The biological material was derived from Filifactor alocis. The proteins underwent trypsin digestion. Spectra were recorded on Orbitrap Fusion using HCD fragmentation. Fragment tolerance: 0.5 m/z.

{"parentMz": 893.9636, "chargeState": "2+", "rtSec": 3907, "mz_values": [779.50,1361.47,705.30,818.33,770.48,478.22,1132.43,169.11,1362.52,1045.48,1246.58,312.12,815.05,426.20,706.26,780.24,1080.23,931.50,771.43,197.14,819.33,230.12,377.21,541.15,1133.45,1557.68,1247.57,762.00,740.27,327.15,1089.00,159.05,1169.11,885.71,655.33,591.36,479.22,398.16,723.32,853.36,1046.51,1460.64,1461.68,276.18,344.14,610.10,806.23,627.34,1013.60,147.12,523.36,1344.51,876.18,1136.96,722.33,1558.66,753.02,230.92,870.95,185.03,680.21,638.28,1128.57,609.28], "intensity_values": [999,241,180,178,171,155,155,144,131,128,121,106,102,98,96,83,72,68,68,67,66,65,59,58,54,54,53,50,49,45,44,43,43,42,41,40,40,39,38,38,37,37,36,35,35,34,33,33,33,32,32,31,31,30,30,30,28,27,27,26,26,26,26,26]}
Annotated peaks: 147.12 = y1+ +K | 276.18 = y2+ +E | 377.21 = y3+ +T | 478.22 = y4+ +T | 591.36 = y5+ +I | 705.30 = y6+ +N | 818.33 = y7+ +I | 931.50 = y8+ +I | 1045.48 = y9+ +N | 1132.43 = y10+ +S | 1246.58 = y11+ +N | 1361.47 = y12+ +D | 1460.64 = y13+ +V | 1557.68 = y14+ +P | 779.50 = y14++ | 815.05 = y15++ +A | 159.05 = b2+ +TG | 230.12 = b3+ +A | 327.15 = b4+ +P | 426.20 = b5+ +V | 541.15 = b6+ +D | 655.33 = b7+ +N | 1344.51 = y12-NH3+ | 770.48 = y14-H2O++ | 638.28 = b7-NH3+ | 398.16 = a5+ | 627.34 = a7+ | 479.22 = y4+ isotope | 706.26 = y6+ isotope | 819.33 = y7+ isotope | 1046.51 = y9+ isotope | 1133.45 = y10+ isotope | 1247.57 = y11+ isotope | 1362.52 = y12+ isotope | 1461.68 = y13+ isotope | 1558.66 = y14+ isotope
Peptide: TGAPVDNSNIINITTEK
Reliability: secure
PTMs: none | Calculated monoisotopic mass: 1785.9109 Da | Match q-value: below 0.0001 | Protein: Polysaccharide deacetylase (HMPREF0389_01343, D6GTA5) | Residues: 272-288 | Protein's organism: Filifactor alocis